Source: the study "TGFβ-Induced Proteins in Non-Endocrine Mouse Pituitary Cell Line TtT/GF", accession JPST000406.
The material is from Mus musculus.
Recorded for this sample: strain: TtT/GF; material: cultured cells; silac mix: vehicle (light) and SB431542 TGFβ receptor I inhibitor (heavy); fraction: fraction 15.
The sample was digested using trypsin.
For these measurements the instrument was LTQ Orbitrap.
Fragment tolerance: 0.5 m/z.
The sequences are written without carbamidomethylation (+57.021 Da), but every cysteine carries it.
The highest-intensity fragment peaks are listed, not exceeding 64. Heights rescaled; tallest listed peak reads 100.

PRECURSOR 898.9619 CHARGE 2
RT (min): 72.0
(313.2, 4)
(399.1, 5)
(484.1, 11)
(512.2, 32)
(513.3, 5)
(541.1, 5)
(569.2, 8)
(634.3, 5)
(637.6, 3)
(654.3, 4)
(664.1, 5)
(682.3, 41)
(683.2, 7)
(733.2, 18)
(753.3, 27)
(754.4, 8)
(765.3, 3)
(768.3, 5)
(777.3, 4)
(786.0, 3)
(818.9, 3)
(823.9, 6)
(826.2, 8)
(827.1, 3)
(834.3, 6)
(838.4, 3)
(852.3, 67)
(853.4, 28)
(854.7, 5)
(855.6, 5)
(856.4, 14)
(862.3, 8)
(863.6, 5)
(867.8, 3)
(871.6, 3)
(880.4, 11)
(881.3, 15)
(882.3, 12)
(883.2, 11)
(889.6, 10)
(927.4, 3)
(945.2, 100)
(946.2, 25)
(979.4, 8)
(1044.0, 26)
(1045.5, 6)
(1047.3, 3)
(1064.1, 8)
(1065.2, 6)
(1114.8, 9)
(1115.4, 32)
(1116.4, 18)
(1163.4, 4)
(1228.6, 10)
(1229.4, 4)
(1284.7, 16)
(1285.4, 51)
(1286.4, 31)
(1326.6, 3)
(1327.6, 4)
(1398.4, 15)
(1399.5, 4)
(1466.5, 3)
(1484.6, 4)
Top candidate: GFGHIGIAVPDVYSACK(+6)
Reliability: 99%
Next best: nothing close
Precursor error: +3.9 ppm | Share of listed intensity explained: 73% | Backbone bonds with an ion: 11 of 16 | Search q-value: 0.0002 | From protein: Lactoylglutathione lyase (Glo1, Q9CPU0) | Position in protein: 124-140 | Organism: Mus musculus | Precursor neutral mass: 1795.909 Da | Order taken from the database: G1-G3, P10-D11, S14-A15, C16-K17
Peak annotations: 313.2 -> y2, 399.1 -> b4, 484.1 -> a5, 512.2 -> b5, 513.3 -> b5 13C, 541.1 -> a6, 569.2 -> b6, 634.3 -> y5, 654.3 -> a7, 682.3 -> b7, 683.2 -> b7 13C, 733.2 -> y6, 753.3 -> b8, 754.4 -> b8 13C, 768.3 -> y14²⁺, 834.3 -> b9-H2O, 852.3 -> b9, 853.4 -> b9 13C, 889.6 -> parent-H2O²⁺, 927.4 -> y8-H2O, 945.2 -> y8, 946.2 -> y8 13C, 1115.4 -> y10, 1116.4 -> y10 13C, 1163.4 -> b12, 1228.6 -> y11, 1229.4 -> y11 13C, 1285.4 -> y12, 1286.4 -> y12 13C, 1326.6 -> b13, 1398.4 -> y13, 1399.5 -> y13 13C, 1484.6 -> b15